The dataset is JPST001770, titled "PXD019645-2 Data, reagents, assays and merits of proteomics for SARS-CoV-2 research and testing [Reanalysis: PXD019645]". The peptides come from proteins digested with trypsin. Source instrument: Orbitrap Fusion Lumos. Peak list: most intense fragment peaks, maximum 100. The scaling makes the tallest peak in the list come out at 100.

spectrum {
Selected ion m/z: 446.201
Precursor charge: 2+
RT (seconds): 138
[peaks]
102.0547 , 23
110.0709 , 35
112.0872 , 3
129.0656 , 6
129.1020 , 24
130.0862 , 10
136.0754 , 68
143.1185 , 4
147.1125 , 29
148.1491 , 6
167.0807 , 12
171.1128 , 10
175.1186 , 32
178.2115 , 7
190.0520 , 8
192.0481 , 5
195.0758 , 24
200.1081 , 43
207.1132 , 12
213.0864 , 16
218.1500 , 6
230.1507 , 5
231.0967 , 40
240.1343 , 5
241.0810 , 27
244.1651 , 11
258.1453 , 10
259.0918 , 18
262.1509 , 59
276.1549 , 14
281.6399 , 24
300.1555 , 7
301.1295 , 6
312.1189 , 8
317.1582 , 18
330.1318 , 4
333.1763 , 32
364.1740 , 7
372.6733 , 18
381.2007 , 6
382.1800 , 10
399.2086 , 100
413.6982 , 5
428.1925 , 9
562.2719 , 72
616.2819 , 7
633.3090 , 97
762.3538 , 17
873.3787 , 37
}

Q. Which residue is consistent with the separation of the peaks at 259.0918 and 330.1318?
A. The match is alanine (A): gap 71.0400, residue mass 71.0371.

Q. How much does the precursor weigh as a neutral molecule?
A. Taking the proton mass 1.00728 off the m/z and then multiplying by 2 gives 890.387 Da.

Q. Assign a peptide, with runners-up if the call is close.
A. EEAYHSR
Confidence in the match: almost certain, 99%

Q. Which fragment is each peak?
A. 399.2086 = y3, 633.3090 = y5, 562.2719 = y4, 136.0754 = Y immonium, 262.1509 = y2, 231.0967 = a2, 110.0709 = H immonium, 175.1186 = y1, 241.0810 = b2-H2O, 281.6399 = y4²⁺, 102.0547 = a1, 259.0918 = b2, 317.1582 = y5²⁺, 372.6733 = y6-H2O²⁺, 762.3538 = y6, 382.1800 = y3-NH3, 312.1189 = b3-H2O, 616.2819 = y5-NH3, 301.1295 = internal-YH, 381.2007 = y3-H2O, 330.1318 = b3, 112.0872 = R-NH3 immonium

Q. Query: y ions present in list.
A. y1, y2, y3, y4, y5 and y6.

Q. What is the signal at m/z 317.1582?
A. That's y5²⁺ at m/z 317.1582, in other words the last 5 residues (AYHSR), charge 2+.